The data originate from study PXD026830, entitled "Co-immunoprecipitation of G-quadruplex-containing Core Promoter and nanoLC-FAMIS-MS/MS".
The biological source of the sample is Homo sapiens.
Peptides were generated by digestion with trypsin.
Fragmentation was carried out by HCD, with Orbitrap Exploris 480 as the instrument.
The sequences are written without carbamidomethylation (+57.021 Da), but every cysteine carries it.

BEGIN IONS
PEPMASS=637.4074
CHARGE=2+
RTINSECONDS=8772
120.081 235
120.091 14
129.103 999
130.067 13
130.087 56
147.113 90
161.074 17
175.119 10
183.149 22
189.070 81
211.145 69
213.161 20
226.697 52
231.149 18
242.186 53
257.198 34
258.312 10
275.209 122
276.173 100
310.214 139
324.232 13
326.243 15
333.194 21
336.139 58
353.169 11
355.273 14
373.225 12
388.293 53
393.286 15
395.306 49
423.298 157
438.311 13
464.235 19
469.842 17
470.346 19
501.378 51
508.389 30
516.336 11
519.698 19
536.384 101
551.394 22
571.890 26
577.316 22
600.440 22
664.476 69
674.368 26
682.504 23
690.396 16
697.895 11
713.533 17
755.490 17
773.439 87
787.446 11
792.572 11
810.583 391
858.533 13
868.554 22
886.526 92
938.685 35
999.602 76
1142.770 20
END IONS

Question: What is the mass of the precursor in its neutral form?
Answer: In daltons, 1272.800, from (m/z − 1.00728) × 2.

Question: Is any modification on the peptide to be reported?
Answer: Nope.

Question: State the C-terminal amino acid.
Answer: Lysine [K].

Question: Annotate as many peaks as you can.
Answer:
| m/z | ion |
|---|---|
| 147.113 | y1 +K |
| 275.209 | y2 +K |
| 388.293 | y3 +L |
| 501.378 | y4 +L |
| 600.440 | y5 +V |
| 713.533 | y6 +L |
| 810.583 | y7 +P |
| 938.685 | y8 +K |
| 469.842 | y8++ |
| 1142.770 | y10 +GF |
| 571.890 | y10++ |
| 189.070 | b2 +MG |
| 336.139 | b3 +F |
| 464.235 | b4 +K |
| 674.368 | b6 +PL |
| 773.439 | b7 +V |
| 886.526 | b8 +L |
| 999.602 | b9 +L |
| 129.103 | y1-H2O |
| 130.087 | y1-NH3 |
| 257.198 | y2-H2O |
| 161.074 | a2 |
| 858.533 | a8 |
| 183.149 | int(PL-CO) |
| 211.145 | int(PL) |
| 213.161 | int(LV) |
| 242.186 | int(LK) |
| 276.173 | int(FK) |
| 310.214 | int(PLV) |
| 326.243 | int(LVL) |
| 333.194 | int(GFK) |
| 355.273 | int(LLK) |
| 373.225 | int(FKP) |
| 423.298 | int(PLVL) |
| 438.311 | int(KPLV) |
| 536.384 | int(PLVLL) |
| 664.476 | int(PLVLLK) |
| 120.081 | Imm-F |
| 470.346 | y8++ isotope |

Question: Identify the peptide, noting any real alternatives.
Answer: MGFKPLVLLKK (firm, 99%)

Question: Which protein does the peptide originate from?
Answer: X-ray repair cross-complementing protein 6 (XRCC6, P12956), residues 348 to 358.

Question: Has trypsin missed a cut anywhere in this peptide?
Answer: The chain stayed uncut after K10, which makes 1.

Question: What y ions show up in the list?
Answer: y1, y2, y3, y4, y5, y6, y7, y8 and y10.